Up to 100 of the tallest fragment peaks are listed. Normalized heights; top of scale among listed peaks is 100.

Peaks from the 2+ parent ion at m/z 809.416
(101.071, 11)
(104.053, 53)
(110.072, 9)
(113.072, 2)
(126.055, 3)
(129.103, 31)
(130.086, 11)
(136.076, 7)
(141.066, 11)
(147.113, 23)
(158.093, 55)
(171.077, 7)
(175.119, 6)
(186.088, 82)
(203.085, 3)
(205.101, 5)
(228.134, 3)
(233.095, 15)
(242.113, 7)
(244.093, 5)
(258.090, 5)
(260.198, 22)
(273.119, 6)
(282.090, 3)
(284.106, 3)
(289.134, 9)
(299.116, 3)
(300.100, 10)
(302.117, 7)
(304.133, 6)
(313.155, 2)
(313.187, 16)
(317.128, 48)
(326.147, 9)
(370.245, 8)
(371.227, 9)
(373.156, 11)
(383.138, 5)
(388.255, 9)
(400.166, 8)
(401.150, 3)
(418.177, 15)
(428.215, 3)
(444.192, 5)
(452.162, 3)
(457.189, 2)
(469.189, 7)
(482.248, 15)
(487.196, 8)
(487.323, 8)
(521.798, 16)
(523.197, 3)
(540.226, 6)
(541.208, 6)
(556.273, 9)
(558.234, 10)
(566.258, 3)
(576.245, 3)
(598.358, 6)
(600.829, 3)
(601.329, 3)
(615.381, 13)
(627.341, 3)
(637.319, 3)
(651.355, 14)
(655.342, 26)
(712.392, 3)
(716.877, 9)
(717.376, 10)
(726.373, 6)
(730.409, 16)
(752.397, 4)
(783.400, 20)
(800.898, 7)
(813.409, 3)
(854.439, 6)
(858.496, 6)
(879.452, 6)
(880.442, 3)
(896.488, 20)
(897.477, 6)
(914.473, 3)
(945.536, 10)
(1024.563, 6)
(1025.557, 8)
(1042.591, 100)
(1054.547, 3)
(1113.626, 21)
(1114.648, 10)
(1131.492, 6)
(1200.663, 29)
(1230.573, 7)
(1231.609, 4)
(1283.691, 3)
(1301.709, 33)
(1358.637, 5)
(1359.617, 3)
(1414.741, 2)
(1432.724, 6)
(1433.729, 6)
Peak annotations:
| m/z | ion |
|---|---|
| 1042.591 | y9 |
| 186.088 | b2 |
| 158.093 | a2 |
| 104.053 | imm(M) |
| 317.128 | b3 |
| 1301.709 | y12 |
| 129.103 | y1-H2O |
| 1200.663 | y11 |
| 655.342 | int(PSKDQV) |
| 147.113 | y1 |
| 260.198 | y2 |
| 1113.626 | y10 |
| 313.187 | int(PSK) |
| 730.409 | y6 |
| 521.798 | y9++ |
| 418.177 | b4 |
| 233.095 | int(MT) |
| 651.355 | y12++ |
| 615.381 | y5 |
| 130.086 | y1-NH3 |
| 101.071 | imm(Q) |
| 300.100 | b3-NH3 |
| 945.536 | y8 |
| 558.234 | b6-H2O |
| 717.376 | y13++ isotope |
| 371.227 | y3-NH3 |
| 289.134 | a3 |
| 388.255 | y3 |
| 716.877 | y13++ |
| 556.273 | int(PSKDQ) |
| 487.196 | b5-H2O |
| 487.323 | y4 |
| 400.166 | b4-H2O |
| 1025.557 | y9-NH3 |
| 370.245 | y3-H2O |
| 800.898 | prec-NH3++ |
| 1230.573 | b12 |
| 598.358 | y5-NH3 |
| 858.496 | y7 |
| 304.133 | int(AMT) |
| 244.093 | int(DQ) |
| 205.101 | int(MT-CO) |
| 1358.637 | b13 |
| 752.397 | y14++ |
| 401.150 | b4-NH3 |
| 299.116 | b3-H2O |
| 228.134 | int(QV) |
| 566.258 | b11++ |
| 576.245 | b6 |
| 712.392 | y6-H2O |
| 203.085 | int(AM) |
| 1283.691 | y12-H2O |
| 428.215 | int(PSKD) |
| 601.329 | y11++ isotope |
| 600.829 | y11++ |
| 1414.741 | y13-H2O |
Putative peptide: NAMTSAPSKDQVQLK (0.99)
Modifications: none | Explained intensity: 76% | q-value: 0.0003

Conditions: This one is from Homo sapiens. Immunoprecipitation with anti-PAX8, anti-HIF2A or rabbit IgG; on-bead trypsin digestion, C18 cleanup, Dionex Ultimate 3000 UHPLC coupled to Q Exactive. Proteins were subjected to digestion with trypsin. Instrument: Q Exactive (fragmentation by HCD).